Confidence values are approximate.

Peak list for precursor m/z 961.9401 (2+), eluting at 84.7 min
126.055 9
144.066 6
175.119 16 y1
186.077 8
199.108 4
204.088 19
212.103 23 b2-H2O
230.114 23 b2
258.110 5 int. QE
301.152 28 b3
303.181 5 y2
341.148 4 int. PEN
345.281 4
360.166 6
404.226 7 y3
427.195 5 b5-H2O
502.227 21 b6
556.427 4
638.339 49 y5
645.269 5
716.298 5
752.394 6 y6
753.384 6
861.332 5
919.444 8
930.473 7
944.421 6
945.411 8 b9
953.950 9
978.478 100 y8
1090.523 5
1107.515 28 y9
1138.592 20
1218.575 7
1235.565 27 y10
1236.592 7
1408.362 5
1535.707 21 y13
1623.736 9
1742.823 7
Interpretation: (+43.01)-SVASGGWQEPENPHTQR
P(correct): 0.99
Lower-ranked matches: none found
Mods: carbamylation on the N-terminus; Calculated mass: 1921.8667 Da; Cleavages seen: 12 of 16; Order not fixed by the main ion series: S1-V2, P10-E11, P13-H14

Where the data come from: The material is from Homo sapiens. Recorded for this sample: strain: HEK293T; material: cells; method: Q Exactive, data-dependent MS/MS. Proteolysis: trypsin. MS2 fragmentation method: HCD.